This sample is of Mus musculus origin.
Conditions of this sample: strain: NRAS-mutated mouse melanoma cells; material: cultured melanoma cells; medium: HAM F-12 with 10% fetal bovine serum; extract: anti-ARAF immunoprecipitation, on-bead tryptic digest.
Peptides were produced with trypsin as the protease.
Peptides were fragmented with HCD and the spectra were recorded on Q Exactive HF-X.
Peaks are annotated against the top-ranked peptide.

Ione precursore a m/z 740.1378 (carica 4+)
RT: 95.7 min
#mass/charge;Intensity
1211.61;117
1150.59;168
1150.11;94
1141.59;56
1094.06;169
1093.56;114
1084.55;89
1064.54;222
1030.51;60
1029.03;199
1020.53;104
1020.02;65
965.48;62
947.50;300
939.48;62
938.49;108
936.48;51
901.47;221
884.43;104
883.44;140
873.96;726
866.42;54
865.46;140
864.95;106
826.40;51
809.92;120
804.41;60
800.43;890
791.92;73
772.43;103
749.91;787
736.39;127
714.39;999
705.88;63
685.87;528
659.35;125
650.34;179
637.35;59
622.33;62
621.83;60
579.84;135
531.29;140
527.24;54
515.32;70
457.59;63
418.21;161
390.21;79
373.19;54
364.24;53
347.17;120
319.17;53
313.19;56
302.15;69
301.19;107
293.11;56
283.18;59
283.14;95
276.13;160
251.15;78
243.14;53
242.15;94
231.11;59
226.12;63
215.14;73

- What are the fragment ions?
  515.32	y8²⁺
579.84	y9²⁺
637.35	y10²⁺
685.87	y11²⁺
457.59	y11³⁺
714.39	y12²⁺
749.91	y13²⁺
800.43	y14²⁺
873.96	y15²⁺
947.50	y16²⁺
1029.03	y17²⁺
1093.56	y18²⁺
276.13	b3
347.17	b4
418.21	b5
531.29	b6
659.35	b7
772.43	b8
901.47	b9
1064.54	b10
1211.61	b11
705.88	y12-NH3²⁺
791.92	y14-NH3²⁺
864.95	y15-H2O²⁺
865.46	y15-NH3²⁺
938.49	y16-H2O²⁺
1020.02	y17-H2O²⁺
1020.53	y17-NH3²⁺
1084.55	y18-H2O²⁺
1141.59	y19-NH3²⁺
319.17	a4
390.21	a5
215.14	int(TI)
226.12	int(AGP)
242.15	int(LQ)
243.14	int(LE)
293.11	int(EY)
313.19	int(ALQ)
1094.06	y18²⁺+i

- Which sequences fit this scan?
  AGFAALQLEYFFTAGPDEVRAWTIRK
Match probability: 99%